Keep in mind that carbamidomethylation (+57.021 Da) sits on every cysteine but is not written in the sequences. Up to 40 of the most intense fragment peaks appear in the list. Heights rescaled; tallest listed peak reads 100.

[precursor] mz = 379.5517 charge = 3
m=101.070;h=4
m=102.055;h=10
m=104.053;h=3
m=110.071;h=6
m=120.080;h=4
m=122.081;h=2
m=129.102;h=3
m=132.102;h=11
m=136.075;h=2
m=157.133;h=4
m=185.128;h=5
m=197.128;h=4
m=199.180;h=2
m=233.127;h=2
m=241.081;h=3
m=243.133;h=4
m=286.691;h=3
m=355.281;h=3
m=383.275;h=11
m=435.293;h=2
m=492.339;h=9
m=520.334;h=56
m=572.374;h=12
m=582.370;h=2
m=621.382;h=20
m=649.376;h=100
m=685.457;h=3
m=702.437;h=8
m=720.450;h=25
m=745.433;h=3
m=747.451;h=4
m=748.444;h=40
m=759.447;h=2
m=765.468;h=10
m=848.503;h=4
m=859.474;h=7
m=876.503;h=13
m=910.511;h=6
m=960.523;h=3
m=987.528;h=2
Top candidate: RLLHEVQEL
Assignment confidence: 99%
Other candidates: none close
Theoretical neutral mass: 1135.6350 Da | Matched intensity: 78% | Bond coverage: 6 of 8 | Stretches of unproven order: R1-L3
Annotation:
101.070  immonium Q
102.055  immonium E
110.071  immonium H
132.102  y1
243.133  y2-H2O
355.281  a3
383.275  b3
492.339  a4
520.334  b4
621.382  a5
649.376  b5
720.450  a6
748.444  b6
848.503  a7
859.474  b7-NH3
876.503  b7
987.528  b8-H2O

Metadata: The sample: organism: Homo sapiens infected with Mycobacterium bovis BCG; strain: THP-1; material: macrophage-like cells (PMA-differentiated); treatment: infection with BCG-GFP; extract: HLA class I-bound peptides (W6/32 immunoprecipitation); fraction: pooled odd HPLC fractions. Digestion: none; peptides measured without protease treatment. Instrument used: Orbitrap Fusion Lumos.